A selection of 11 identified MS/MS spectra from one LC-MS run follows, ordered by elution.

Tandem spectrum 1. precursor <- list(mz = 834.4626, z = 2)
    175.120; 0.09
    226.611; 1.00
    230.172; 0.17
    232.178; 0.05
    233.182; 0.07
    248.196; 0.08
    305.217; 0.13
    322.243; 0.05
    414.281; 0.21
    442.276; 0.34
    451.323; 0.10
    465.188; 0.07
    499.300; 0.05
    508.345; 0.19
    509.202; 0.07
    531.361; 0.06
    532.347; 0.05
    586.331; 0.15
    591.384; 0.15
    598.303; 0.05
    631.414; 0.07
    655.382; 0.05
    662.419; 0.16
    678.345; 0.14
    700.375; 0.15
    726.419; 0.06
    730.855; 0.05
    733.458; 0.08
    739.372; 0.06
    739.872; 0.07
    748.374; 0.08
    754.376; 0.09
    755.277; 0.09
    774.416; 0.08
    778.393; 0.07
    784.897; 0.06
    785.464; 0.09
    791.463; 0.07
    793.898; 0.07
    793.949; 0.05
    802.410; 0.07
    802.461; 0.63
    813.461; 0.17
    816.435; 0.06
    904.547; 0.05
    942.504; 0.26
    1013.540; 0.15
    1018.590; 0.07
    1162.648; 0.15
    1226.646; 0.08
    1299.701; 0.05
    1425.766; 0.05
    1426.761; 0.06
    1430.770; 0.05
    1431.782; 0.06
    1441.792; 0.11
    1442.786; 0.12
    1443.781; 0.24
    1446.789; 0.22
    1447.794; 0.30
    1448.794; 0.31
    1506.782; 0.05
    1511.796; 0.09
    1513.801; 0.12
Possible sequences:
1) [TMTpro]-HGSNLEAM[Oxidation]GK[TMTpro]: 99%
Error: +8.9 ppm; Backbone bonds with an ion: 9 of 9
Annotated peaks:
ion	m/z
cleaved tag	305.217
a1	414.281
b1	442.276
y1	451.323
b2	499.300
y2	508.345
b3	586.331
y3-CH4SO	591.384
y3	655.382
y4-CH4SO	662.419
b4	700.375
y4	726.419
a5	785.464
y5-CH4SO	791.463
p-CH4SO++	802.461
b5	813.461
y6-CH4SO	904.547
b6	942.504
b7	1013.540
y7-CH4SO	1018.590
y9-CH4SO	1162.648
y9	1226.646

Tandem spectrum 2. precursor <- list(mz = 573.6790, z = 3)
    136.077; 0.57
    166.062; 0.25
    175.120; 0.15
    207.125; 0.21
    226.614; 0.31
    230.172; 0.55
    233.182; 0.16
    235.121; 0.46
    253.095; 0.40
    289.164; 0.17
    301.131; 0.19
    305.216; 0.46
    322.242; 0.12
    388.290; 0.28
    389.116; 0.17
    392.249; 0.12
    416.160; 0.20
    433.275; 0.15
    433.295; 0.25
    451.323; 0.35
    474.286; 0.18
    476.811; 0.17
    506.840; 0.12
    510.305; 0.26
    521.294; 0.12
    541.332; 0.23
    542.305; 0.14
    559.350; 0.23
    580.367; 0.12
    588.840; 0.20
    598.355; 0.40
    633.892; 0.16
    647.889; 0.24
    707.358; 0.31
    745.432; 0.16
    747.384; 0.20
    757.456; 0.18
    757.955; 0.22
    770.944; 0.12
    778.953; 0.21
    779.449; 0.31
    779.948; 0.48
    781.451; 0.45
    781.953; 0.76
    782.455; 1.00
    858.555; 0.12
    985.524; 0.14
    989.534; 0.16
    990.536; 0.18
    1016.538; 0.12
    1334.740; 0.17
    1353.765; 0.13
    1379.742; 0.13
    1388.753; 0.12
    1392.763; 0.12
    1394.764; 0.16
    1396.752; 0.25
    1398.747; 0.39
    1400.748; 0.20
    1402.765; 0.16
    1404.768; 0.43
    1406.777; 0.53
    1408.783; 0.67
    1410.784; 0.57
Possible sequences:
1) [TMTpro]-SEADK[TMTpro]EK[TMTpro]: 90%
Error: +7.0 ppm; Backbone bonds with an ion: 5 of 6
Annotated peaks:
ion	m/z
cleaved tag	305.216
b1	392.249
y1	451.323
y3++	506.840
b2	521.294
y2	580.367
b4	707.358

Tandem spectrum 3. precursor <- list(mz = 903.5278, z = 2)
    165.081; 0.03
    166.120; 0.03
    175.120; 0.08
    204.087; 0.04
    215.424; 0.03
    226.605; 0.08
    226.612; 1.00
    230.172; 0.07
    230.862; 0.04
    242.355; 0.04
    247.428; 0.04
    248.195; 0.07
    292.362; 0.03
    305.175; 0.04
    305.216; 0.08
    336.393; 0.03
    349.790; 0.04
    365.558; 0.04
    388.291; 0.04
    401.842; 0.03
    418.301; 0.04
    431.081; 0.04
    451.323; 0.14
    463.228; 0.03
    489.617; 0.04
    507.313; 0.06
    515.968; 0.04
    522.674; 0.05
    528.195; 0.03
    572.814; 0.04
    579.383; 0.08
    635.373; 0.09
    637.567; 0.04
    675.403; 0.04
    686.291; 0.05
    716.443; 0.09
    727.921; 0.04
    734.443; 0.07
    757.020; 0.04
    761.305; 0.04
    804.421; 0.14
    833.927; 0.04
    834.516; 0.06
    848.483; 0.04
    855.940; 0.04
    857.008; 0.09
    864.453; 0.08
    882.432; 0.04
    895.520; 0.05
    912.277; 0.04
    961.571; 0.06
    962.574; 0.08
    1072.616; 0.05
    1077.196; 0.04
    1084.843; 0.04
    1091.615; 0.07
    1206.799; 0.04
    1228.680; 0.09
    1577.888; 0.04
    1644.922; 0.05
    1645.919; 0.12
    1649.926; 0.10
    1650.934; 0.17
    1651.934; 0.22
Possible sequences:
1) [TMTpro]-TTQVVQEHQK[TMTpro]: 90%
Error: +6.5 ppm; Backbone bonds with an ion: 7 of 9
Annotated peaks:
ion	m/z
cleaved tag	305.216
y1	451.323
b2	507.313
y2	579.383
b3	635.373
y3	716.443
b4	734.443
b6	961.571
y6	1072.616

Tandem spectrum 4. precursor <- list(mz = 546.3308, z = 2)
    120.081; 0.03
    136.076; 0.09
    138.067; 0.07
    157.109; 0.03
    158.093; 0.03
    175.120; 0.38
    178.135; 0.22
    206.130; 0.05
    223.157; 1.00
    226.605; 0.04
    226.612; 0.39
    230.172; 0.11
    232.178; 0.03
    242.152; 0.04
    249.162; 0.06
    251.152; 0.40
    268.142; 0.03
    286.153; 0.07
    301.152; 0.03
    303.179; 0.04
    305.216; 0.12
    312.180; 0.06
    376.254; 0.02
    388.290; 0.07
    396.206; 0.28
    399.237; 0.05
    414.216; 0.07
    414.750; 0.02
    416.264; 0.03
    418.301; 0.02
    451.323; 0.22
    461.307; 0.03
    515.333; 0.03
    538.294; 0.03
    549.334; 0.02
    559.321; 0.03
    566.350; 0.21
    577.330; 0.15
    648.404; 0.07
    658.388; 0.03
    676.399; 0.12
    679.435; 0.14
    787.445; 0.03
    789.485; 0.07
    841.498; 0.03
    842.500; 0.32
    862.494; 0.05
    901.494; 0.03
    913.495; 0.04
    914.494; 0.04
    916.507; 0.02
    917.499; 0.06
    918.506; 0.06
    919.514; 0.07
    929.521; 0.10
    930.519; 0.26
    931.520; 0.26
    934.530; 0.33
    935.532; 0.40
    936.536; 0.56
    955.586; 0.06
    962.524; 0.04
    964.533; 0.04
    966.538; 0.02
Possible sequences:
1) [TMTpro]-ANSVLQR: 90%
Error: +4.7 ppm; Backbone bonds with an ion: 5 of 6
Annotated peaks:
ion	m/z
y1-H2O	157.109
y1-NH3	158.093
y1	175.120
y2-NH3	286.153
y2	303.179
cleaved tag	305.216
b1	376.254
y3-NH3	399.237
y3	416.264
y4	515.333
a3	549.334
b3-H2O	559.321
b3	577.330
a4	648.404
b4-H2O	658.388
b4	676.399
b5	789.485

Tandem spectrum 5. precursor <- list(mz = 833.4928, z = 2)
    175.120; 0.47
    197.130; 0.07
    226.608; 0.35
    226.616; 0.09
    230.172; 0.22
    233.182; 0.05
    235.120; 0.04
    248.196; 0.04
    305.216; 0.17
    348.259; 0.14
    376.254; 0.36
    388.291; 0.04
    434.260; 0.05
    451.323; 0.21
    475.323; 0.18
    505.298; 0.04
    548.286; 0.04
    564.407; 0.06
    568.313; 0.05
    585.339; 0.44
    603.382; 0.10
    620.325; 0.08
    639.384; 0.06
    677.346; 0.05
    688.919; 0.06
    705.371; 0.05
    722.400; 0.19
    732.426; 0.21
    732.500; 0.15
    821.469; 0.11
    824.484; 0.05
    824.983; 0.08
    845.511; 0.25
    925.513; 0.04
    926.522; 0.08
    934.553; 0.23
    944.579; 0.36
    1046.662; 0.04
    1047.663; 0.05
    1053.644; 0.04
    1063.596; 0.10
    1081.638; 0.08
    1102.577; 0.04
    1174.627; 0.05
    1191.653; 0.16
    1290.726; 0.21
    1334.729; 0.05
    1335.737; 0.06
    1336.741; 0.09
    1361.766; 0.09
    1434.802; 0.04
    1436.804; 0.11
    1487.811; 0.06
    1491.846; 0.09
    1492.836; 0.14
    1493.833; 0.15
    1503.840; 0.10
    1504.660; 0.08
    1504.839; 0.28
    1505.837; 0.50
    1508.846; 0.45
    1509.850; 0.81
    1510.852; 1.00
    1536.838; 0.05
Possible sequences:
1) [TMTpro]-AVQELVHPVVDR: 99%
Error: +10.6 ppm; Backbone bonds with an ion: 10 of 11
Annotated peaks:
ion	m/z
y1	175.120
int. PV	197.130
int. HP	235.120
cleaved tag	305.216
a1	348.259
b1	376.254
b2	475.323
y5-NH3	568.313
y5	585.339
b3	603.382
b9++	639.384
b10++	688.919
y6-NH3	705.371
y6	722.400
b4	732.426
y7	821.469
p-H2O++	824.484
p-NH3++	824.983
b5	845.511
y8	934.553
b6	944.579
a7	1053.644
y9	1063.596
b7	1081.638
y10-NH3	1174.627
y10	1191.653
y11	1290.726
b11	1491.846

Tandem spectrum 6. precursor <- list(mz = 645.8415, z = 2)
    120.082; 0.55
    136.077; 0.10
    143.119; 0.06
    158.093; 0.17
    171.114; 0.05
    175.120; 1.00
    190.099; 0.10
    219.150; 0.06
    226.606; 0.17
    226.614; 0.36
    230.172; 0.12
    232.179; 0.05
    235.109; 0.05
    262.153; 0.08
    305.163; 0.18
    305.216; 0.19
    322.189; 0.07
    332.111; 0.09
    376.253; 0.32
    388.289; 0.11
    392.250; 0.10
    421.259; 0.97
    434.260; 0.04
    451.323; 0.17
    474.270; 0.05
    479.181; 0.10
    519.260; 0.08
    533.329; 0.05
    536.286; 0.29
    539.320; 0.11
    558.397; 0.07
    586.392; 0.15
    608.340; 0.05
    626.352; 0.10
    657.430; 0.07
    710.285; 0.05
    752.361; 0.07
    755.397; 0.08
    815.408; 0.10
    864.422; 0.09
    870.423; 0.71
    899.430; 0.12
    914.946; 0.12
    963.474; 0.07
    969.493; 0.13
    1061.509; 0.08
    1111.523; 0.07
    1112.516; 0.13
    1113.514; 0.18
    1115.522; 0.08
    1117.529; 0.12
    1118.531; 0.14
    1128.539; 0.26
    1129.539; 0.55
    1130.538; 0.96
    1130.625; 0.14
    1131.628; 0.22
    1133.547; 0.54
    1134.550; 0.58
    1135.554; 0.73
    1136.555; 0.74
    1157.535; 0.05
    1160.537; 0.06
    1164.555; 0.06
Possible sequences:
1) [TMTpro]-SFSEDVFR: 99%
Error: +8.4 ppm; Backbone bonds with an ion: 7 of 7
Annotated peaks:
ion	m/z
imm. F	120.082
y1-NH3	158.093
y1	175.120
y2-NH3	305.163
cleaved tag	305.216
y2	322.189
int. SED	332.111
b1	392.250
y3	421.259
int. FSED	479.181
y4-NH3	519.260
y4	536.286
b2	539.320
b3-H2O	608.340
b3	626.352
y6	752.361
b4	755.397
b5	870.423
y7	899.430
b6	969.493

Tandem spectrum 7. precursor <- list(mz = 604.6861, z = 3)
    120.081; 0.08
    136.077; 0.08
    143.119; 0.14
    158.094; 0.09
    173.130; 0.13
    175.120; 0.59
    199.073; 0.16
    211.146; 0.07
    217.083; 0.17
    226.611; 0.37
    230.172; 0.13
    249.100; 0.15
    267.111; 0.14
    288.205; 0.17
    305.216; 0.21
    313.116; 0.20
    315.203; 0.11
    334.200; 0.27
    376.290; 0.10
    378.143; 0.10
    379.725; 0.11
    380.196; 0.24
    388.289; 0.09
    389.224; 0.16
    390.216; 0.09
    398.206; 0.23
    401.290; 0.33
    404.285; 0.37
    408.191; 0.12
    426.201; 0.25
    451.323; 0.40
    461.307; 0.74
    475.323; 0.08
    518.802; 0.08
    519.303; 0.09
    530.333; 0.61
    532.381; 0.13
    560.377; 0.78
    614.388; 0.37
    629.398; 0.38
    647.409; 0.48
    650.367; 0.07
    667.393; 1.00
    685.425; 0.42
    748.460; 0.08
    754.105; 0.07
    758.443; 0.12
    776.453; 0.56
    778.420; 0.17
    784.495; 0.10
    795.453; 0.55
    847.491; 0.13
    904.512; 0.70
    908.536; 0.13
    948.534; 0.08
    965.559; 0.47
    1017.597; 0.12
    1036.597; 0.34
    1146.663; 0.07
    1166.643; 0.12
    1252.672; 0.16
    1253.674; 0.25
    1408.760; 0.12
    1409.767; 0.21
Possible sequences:
1) [TMTpro]-VGVSEAGLQHEILR: 99%
Error: +7.7 ppm; Backbone bonds with an ion: 13 of 13
Annotated peaks:
ion	m/z
y1-NH3	158.094
y1	175.120
int. SE-H2O	199.073
int. SE	217.083
int. HE-H2O	249.100
int. HE	267.111
y2	288.205
cleaved tag	305.216
y5++	334.200
a1	376.290
int. HEI	380.196
y6-H2O++	389.224
y3	401.290
b1	404.285
b2	461.307
y9++	518.802
y9++ iso1	519.303
y4	530.333
a3	532.381
b3	560.377
b4-H2O	629.398
b4	647.409
y5-NH3	650.367
y5	667.393
a5	748.460
b5-H2O	758.443
b5	776.453
y6-NH3	778.420
y6	795.453
b6	847.491
b7	904.512
y7	908.536
y8-NH3	948.534
y8	965.559
b8	1017.597
y9	1036.597
y11	1252.672
y13	1408.760

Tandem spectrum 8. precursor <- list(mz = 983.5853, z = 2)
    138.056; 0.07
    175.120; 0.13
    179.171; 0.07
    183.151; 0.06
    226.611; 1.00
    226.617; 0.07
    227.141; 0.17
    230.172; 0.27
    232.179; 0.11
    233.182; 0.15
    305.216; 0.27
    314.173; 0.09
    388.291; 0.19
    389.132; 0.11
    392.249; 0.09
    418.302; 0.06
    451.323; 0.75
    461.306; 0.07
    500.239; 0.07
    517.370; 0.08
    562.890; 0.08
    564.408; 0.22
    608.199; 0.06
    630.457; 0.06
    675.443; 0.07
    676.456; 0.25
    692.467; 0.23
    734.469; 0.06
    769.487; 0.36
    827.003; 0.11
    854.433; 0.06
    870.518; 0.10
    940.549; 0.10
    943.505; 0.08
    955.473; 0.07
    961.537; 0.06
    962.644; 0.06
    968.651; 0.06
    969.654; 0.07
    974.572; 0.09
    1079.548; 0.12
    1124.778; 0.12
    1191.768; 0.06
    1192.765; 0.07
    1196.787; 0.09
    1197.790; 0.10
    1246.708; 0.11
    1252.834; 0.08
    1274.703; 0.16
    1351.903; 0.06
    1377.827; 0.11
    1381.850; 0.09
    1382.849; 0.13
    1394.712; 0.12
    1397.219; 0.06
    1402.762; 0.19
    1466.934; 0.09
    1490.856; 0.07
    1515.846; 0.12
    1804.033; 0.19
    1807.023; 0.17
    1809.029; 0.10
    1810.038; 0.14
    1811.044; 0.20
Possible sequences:
1) [Acetyl]-ALSDADVQK[TMTpro]QIK[TMTpro]: 99%
Error: +8.6 ppm; Backbone bonds with an ion: 10 of 11
Annotated peaks:
ion	m/z
b2	227.141
cleaved tag	305.216
b3	314.173
int. SDAD	389.132
y1	451.323
b5	500.239
y2	564.408
y3-NH3	675.443
y6++	676.456
y3	692.467
y8++	769.487
y9++	827.003
y10++	870.518
p-H2O++	974.572
y4	1124.778
a9	1246.708
y5	1252.834
b9	1274.703
y6	1351.903
b10	1402.762
y7	1466.934
b11	1515.846

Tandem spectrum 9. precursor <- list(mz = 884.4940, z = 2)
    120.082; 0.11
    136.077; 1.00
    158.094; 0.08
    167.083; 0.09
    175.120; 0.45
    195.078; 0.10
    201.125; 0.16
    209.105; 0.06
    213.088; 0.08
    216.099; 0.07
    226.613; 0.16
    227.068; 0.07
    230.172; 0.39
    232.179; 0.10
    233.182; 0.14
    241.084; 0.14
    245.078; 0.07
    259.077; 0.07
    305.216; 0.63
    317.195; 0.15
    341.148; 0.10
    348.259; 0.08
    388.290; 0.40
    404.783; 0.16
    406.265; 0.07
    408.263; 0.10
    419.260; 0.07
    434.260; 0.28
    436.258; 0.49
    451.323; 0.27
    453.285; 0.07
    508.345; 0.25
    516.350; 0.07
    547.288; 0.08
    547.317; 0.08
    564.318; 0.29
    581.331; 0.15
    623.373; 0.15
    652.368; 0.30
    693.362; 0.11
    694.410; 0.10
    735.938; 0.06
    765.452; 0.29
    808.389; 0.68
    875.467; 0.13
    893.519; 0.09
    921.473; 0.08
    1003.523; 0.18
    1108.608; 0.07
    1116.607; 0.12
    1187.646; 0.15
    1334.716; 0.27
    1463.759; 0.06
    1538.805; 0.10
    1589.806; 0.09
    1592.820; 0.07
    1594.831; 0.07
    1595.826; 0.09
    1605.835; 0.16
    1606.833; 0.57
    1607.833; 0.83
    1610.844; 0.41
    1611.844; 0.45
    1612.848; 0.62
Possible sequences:
1) [TMTpro]-EFAIQSQITEAAR: 90%
Error: +14.0 ppm; Backbone bonds with an ion: 9 of 12
Annotated peaks:
ion	m/z
imm. F	120.082
y1-NH3	158.094
y1	175.120
cleaved tag	305.216
y3	317.195
a1	406.265
b1	434.260
y5	547.288
b2	581.331
b3	652.368
b4	765.452
y8	875.467
b5	893.519
y9	1003.523
b7	1108.608
y10	1116.607
y11	1187.646
y12	1334.716

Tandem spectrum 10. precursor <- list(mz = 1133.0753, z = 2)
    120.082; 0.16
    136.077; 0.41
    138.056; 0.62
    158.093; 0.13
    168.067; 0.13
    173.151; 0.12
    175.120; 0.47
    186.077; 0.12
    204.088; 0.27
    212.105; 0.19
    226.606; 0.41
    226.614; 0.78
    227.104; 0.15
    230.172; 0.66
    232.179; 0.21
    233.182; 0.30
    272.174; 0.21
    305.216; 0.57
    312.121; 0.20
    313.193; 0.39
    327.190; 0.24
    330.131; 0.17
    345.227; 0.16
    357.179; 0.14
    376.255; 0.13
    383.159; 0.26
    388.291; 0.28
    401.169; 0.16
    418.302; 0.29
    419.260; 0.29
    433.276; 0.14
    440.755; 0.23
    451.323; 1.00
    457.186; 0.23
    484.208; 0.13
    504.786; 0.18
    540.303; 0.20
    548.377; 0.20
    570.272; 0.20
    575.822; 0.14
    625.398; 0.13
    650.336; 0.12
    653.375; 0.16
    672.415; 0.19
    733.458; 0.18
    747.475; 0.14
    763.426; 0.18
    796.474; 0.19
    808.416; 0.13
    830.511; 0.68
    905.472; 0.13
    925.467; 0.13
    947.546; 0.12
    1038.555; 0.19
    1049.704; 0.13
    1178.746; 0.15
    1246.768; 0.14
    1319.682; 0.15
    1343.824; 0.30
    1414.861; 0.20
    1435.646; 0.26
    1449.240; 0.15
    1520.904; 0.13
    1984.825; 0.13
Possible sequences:
1) [TMTpro]-ESETGFMFSDPPGQK[TMTpro]: 90%
Error: +3.5 ppm; Backbone bonds with an ion: 4 of 14
Annotated peaks:
ion	m/z
imm. F	120.082
cleaved tag	305.216
y1	451.323
b3	650.336
y4	733.458
y5	830.511
b10	1435.646

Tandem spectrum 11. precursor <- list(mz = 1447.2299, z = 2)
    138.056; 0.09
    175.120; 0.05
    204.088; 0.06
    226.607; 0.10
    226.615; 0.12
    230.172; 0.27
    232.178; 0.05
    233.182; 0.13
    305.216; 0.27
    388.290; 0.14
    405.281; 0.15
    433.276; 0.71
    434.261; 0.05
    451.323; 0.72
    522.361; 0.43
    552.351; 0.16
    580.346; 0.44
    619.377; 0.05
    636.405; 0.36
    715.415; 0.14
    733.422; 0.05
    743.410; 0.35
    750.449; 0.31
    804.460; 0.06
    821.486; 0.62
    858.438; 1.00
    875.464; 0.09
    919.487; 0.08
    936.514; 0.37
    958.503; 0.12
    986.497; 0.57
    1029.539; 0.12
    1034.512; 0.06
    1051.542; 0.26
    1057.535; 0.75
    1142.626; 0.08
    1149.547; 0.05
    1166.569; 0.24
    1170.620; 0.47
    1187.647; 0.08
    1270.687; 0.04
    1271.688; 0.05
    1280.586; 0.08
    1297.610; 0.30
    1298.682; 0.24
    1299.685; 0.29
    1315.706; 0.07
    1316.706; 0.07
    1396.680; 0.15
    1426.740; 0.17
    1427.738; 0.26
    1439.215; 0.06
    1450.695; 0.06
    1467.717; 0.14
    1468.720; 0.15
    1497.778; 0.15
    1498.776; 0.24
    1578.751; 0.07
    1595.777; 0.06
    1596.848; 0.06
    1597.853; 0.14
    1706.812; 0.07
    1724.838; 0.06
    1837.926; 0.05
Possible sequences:
1) [TMTpro]-QFYDQALQQAVMDDDANNAK[TMTpro]: 99%
Error: +8.4 ppm; Backbone bonds with an ion: 19 of 19
Annotated peaks:
ion	m/z
cleaved tag	305.216
a1	405.281
b1	433.276
y1	451.323
y2	522.361
a2	552.351
b2	580.346
y3-NH3	619.377
y3	636.405
a3	715.415
y4-NH3	733.422
b3	743.410
y4	750.449
y5-NH3	804.460
y5	821.486
b4	858.438
y6-NH3	919.487
y6	936.514
a5	958.503
b5	986.497
a6	1029.539
y7-NH3	1034.512
y7	1051.542
b6	1057.535
a7	1142.626
y8-NH3	1149.547
y8	1166.569
b7	1170.620
a8	1270.687
a8 iso1	1271.688
y9-NH3	1280.586
y9	1297.610
b8	1298.682
b8 iso1	1299.685
y10	1396.680
b9	1426.740
b9 iso1	1427.738
y11-NH3	1450.695
y11	1467.717
y11 iso1	1468.720
b10	1497.778
b10 iso1	1498.776
y12-NH3	1578.751
y12	1595.777
b11	1596.848
y13-NH3	1706.812

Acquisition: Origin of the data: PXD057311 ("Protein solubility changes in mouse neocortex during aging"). Sample organism: Mus musculus. Sample details: run type: fraction series; material: neocortex; fraction: basic pH fraction 64. Protein cleavage by trypsin. Tandem mass spectra were obtained on Orbitrap Exploris 480 by means of HCD fragmentation.